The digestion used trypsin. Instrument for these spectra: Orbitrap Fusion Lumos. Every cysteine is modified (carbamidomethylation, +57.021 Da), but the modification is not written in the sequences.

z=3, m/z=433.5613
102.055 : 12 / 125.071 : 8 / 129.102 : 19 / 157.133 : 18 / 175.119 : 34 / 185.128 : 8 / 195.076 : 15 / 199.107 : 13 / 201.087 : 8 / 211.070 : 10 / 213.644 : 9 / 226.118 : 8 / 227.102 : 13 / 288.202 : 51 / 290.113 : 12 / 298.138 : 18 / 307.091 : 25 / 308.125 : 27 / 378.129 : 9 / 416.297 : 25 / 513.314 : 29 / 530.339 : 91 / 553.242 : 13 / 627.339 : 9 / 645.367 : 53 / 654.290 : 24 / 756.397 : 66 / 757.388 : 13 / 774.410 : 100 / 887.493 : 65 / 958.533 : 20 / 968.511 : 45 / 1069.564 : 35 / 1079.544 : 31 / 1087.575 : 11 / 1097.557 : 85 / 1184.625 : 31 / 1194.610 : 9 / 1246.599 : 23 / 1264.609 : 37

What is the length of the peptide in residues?
Its length is 11 residues.

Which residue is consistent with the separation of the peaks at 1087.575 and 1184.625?
The spacing comes out at 97.050. That corresponds to proline (P), residue mass 97.053.

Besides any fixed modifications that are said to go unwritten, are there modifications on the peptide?
No.

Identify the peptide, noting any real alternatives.
NPEAIEDNKLR
Est. probability: 0.99

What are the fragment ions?
774.410	y(6)
530.339	y(4)
756.397	y(6)-H2O
887.493	y(7)
645.367	y(5)
288.202	y(2)
1069.564	y(9)-H2O
175.119	y(1)
1184.625	y(10)
513.314	y(4)-NH3
416.297	y(3)
958.533	y(8)
157.133	internal-AI-CO
298.138	internal-PEA
195.076	b(2)-NH3
227.102	internal-PE
757.388	y(6)-NH3
199.107	internal-PE-CO
102.055	imm. E
1087.575	y(9)
201.087	internal-EA
185.128	internal-AI

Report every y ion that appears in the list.
y1, y2, y3, y4, y5, y6, y7, y8, y9 and y10.